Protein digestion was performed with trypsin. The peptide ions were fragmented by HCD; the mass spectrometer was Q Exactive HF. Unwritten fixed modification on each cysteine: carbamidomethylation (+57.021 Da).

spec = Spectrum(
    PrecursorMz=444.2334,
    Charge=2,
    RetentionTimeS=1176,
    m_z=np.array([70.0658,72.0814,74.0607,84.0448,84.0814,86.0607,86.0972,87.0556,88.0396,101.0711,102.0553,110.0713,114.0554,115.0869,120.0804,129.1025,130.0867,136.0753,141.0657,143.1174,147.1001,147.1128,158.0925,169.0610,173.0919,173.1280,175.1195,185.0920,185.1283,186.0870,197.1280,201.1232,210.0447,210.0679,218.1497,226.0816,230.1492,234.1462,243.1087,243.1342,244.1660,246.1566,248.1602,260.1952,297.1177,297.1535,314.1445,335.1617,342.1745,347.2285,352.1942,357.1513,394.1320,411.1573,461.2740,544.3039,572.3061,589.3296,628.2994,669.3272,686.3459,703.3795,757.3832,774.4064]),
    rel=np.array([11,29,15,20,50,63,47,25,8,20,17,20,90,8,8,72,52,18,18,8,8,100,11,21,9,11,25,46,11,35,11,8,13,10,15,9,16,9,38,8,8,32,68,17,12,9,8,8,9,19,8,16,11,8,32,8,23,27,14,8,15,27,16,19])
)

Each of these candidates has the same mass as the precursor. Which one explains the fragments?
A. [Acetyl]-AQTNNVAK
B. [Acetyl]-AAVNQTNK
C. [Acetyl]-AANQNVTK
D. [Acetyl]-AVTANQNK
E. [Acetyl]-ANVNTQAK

C, i.e. [Acetyl]-AANQNVTK.

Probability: 0.99
Marked peaks: 72.0814 is imm(V), 74.0607 is imm(T), 84.0448 is imm(Q-NH3), 84.0814 is imm(K-NH3), 86.0607 is a1, 87.0556 is imm(N), 101.0711 is imm(Q), 114.0554 is b1, 129.1025 is y1-H2O, 130.0867 is y1-NH3, 147.1128 is y1, 158.0925 is int(AN-CO), 173.1280 is int(VT-CO), 185.0920 is b2, 186.0870 is int(AN), 201.1232 is int(VT), 230.1492 is y2-H2O, 243.1087 is int(NQ), 248.1602 is y2, 314.1445 is int(ANQ), 342.1745 is int(QNV), 347.2285 is y3, 352.1942 is y6 2+, 357.1513 is int(NQN), 461.2740 is y4, 572.3061 is y5-NH3, 589.3296 is y5, 686.3459 is y6-NH3, 703.3795 is y6, 757.3832 is y7-NH3, 774.4064 is y7